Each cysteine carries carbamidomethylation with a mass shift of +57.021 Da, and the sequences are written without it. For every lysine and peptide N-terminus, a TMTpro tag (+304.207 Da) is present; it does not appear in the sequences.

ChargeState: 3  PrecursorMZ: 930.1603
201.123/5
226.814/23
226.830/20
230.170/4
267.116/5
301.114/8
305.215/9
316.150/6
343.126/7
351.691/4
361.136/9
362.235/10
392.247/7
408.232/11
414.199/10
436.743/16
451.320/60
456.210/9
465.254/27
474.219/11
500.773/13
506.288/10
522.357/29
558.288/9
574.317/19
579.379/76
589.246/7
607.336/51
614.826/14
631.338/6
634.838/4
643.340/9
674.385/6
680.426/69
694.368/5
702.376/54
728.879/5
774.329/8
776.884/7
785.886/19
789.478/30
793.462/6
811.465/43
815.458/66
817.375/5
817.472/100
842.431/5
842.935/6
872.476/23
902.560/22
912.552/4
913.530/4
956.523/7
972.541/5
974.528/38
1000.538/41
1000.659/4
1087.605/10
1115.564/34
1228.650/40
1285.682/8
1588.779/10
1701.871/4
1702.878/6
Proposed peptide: GPDGALGGAN[Deamidated]LGTSDLLYMTGAK
Assignment confidence: secure
Mods: deamidation on N10; Molecular formula: C109[13C]14H200N26[15N]4O40S; Calculated monoisotopic mass: 2787.4610 Da; Error: -0.7 ppm; Backbone bonds with an ion: 18 of 22; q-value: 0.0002; Protein match: Porin (Bd0459, Q6MQK7); Residues: 134-156; Taxon: Bdellovibrio bacteriovorus; Stretches of unproven order: P2-D3, G8-A9, T13-D15
Fragment annotation:
ion	m/z
y1+	451.320
y2+	522.357
y3+	579.379
y4+	680.426
y5+	811.465
y6+	974.528
y7+	1087.605
b1+	362.235
b3+	574.317
b4+	631.338
b5+	702.376
b6+	815.458
b7+	872.476
b9+	1000.538
b10+	1115.564
b11+	1228.650
b12+	1285.682
b15+	1588.779
b16+	1701.871
y5-H2O+	793.462
y6-H2O+	956.523
a9+	972.541
GGAN[Deamidated] internal	301.114
SDL internal	316.150
GTSD internal	361.136
whole tag	305.215
b16+ iso1	1702.878

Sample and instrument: Proteins were digested with trypsin. Instrument | Orbitrap Fusion Lumos.